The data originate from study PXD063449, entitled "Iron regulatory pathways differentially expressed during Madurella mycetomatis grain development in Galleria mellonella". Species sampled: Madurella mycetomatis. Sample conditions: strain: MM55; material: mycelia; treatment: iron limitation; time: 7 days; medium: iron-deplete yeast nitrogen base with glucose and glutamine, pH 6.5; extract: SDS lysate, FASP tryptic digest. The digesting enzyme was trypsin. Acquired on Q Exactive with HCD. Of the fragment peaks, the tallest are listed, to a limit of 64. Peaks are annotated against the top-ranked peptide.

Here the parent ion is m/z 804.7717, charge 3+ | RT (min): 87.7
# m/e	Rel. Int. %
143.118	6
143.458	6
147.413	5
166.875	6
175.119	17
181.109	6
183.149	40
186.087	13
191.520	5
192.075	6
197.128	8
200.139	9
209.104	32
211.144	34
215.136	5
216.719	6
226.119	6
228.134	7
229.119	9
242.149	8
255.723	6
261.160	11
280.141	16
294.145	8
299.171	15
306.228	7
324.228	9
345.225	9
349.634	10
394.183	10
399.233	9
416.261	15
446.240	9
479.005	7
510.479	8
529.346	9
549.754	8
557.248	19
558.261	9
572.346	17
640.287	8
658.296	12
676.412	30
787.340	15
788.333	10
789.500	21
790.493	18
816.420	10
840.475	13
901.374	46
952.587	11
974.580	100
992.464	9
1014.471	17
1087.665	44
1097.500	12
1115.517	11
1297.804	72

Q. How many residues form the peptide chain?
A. 22 amino acid residues.

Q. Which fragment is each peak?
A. 175.12 [y1 +R], 345.23 [y3 +GL], 416.26 [y4 +A], 529.35 [y5 +I], 676.41 [y6 +F], 789.50 [y7 +L], 974.58 [y9 +GQ], 1087.67 [y10 +L], 1297.80 [y12 +PL], 209.10 [b2 +AH], 280.14 [b3 +A], 394.18 [b4 +N], 557.25 [b5 +Y], 658.30 [b6 +T], 787.34 [b7 +E], 901.37 [b8 +N], 1014.47 [b9 +L], 1115.52 [b10 +T], 558.26 [b10^2], 399.23 [y4-NH3], 640.29 [b6-H2O], 1097.50 [b10-H2O], 549.75 [b10-NH3^2], 181.11 [a2], 183.15 [internal PL-CO], 186.09 [internal AN], 200.14 [internal NL-CO], 211.14 [internal PL], 228.13 [internal NL], 242.15 [internal QL], 261.16 [internal LF], 299.17 [internal LGQ], 324.23 [internal PLL], 446.24 [internal GQLF]

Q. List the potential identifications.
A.
#1 AHANYTENLTPLLGQLFIAGLR (0.99)

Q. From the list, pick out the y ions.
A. y1, y3, y4, y5, y6, y7, y9, y10 and y12.

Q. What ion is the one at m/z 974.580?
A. For m/z 974.580, the assignment is y9: the last 9 residues (GQLFIAGLR), charge 1+.

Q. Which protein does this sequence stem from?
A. Microsomal glutathione S-transferase 3 (MMYC01_205845, A0A175W4N1), residues 66 to 87.